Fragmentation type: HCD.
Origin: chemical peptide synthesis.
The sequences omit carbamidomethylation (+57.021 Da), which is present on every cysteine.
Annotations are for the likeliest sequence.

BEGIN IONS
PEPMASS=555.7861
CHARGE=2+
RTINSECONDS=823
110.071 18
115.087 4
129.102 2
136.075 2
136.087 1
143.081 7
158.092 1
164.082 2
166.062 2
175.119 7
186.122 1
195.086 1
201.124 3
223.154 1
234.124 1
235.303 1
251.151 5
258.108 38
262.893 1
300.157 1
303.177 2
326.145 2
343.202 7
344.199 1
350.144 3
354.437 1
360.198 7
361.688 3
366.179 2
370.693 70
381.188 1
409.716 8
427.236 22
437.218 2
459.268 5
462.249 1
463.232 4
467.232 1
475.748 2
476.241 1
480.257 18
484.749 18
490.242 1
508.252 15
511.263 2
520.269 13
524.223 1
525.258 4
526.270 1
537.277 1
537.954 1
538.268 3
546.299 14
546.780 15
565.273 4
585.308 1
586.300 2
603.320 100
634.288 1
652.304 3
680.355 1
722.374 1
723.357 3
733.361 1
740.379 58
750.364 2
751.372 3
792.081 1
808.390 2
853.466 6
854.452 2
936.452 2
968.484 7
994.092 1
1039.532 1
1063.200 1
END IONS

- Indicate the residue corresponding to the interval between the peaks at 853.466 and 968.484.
  The peaks are 115.018 apart, matching aspartate (D) with residue mass 115.027.

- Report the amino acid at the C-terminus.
  R = arginine.

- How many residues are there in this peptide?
  11 residues in total.

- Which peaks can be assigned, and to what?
  110.071 is H immonium; 115.087 is a2; 143.081 is b2; 158.092 is y1-NH3; 175.119 is y1; 195.086 is internal HG; 223.154 is internal LH-CO; 251.151 is internal LH; 258.108 is b3; 300.157 is internal ADL; 303.177 is y2; 360.198 is y3; 361.688 is y7-H2O++; 366.179 is internal DLH; 370.693 is y7++; 381.188 is internal HGSV; 427.236 is y8++; 459.268 is y4; 475.748 is y9-H2O++; 480.257 is a5; 484.749 is y9++; 490.242 is b5-H2O; 508.252 is b5; 511.263 is y10-H2O++; 520.269 is y10++; 537.277 is a6; 546.299 is y5; 546.780 is parent-H2O++; 565.273 is b6; 585.308 is y6-H2O; 603.320 is y6; 634.288 is b7-H2O; 652.304 is b7; 722.374 is y7-H2O; 723.357 is y7-NH3; 733.361 is b8-H2O; 740.379 is y7; 751.372 is b8; 808.390 is b9; 853.466 is y8; 936.452 is b10; 968.484 is y9; 1039.532 is y10

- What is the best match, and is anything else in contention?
  AADLHGSVGQR
Posterior probability: 99%
Also possible: -

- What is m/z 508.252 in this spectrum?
  m/z: 508.252 | Ion: b5 | Description: the first 5 residues (AADLH), charge 1+